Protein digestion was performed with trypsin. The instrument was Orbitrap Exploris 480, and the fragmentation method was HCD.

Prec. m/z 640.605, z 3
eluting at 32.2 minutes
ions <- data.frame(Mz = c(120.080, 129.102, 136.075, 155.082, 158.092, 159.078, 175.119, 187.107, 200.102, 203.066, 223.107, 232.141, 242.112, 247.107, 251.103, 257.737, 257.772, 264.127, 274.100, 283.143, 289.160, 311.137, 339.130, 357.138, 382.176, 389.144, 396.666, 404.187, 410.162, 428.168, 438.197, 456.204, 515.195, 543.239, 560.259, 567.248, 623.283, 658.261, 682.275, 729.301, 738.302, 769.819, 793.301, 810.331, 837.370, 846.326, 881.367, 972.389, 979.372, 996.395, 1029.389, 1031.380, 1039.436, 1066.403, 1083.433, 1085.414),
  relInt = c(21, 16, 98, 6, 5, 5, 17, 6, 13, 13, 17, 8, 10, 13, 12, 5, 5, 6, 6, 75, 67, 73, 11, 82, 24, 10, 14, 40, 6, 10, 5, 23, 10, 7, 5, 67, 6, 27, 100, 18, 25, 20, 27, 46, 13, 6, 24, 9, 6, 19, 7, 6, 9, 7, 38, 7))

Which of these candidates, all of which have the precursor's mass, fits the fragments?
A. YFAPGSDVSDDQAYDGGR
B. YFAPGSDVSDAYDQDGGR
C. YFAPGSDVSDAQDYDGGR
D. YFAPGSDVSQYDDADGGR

Answer: C, YFAPGSDVSDAQDYDGGR. Ion matches (b and y): 15 for A, 15 for B, 17 for C and 12 for D.

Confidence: very high
Labelled peaks:
120.080	imm. F
136.075	imm. Y
155.082	internal PG
158.092	y1-17
175.119	y1
187.107	internal VS
200.102	internal AQ
203.066	internal SD
232.141	y2
242.112	internal PGS
274.100	internal SDA
283.143	a2
289.160	y3
311.137	b2
357.138	internal PGSD
382.176	b3
396.666	y7-18^2
404.187	y4
456.204	internal PGSDV
543.239	internal PGSDVS
567.248	y5
623.283	b6
682.275	y6
738.302	b7
769.819	y15^2
793.301	y7-17
810.331	y7
837.370	b8
881.367	y8
979.372	y9-17
996.395	y9
1039.436	b10
1066.403	y10-17
1083.433	y10